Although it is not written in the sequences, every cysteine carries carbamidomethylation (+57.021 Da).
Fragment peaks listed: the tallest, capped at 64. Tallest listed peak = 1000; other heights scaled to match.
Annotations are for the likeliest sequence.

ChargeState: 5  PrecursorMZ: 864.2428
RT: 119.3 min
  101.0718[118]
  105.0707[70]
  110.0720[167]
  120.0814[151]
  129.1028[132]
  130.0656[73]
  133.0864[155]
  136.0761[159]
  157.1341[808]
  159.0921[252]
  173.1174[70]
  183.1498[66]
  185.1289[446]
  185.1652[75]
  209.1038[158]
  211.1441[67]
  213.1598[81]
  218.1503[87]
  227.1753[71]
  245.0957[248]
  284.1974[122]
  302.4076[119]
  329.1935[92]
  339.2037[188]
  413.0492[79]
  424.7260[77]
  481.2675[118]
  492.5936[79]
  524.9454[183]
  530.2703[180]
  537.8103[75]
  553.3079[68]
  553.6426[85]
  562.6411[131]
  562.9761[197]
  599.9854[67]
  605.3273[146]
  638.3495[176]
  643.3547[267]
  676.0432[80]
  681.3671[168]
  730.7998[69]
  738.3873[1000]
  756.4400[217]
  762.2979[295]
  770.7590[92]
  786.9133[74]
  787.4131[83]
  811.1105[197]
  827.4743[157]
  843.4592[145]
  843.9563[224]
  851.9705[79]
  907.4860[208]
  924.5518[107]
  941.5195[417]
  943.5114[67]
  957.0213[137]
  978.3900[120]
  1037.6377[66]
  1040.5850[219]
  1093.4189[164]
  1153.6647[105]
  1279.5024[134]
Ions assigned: 218.15 (y2); 978.39 (y8); 1093.42 (y9); 1279.50 (y10); 762.30 (y12^2+); 185.13 (b2); 284.20 (b3); 924.55 (b9); 1037.64 (b10); 129.10 (y1-H2O); 157.13 (a2); 110.07 (imm. H); 136.08 (imm. Y); 159.09 (imm. W)
Matches:
1. AIVDGNLKLILGLIWTLILHYSISM[Oxidation]PM[Oxidation]WDEEEDEEAK, 90%
Elemental formula: C196H306N44O61S2; Mass error: +3.2 ppm; Bonds covered: 9 of 36; From protein: Filamin-A (FLNA, P21333); Position in protein: 128-164; Species: Homo sapiens; Residues the ladder does not order: A1-I2, D4-L9, L11-M25, P26-M27, E30-E35, A36-K37

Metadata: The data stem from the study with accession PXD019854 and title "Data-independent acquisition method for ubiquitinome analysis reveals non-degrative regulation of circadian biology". The sample analysed here came from Homo sapiens. Recorded for this sample: strain: U2OS; material: cells; treatment: MG132 (proteasome inhibitor); dose: 10 µM; time: 4 h; medium: DMEM with 10% fetal bovine serum; extract: diGly (K-ε-GG) antibody enrichment; fraction: pool P1. Digestion of the proteins employed trypsin. Peptides were fragmented with HCD and the spectra were recorded on Q Exactive.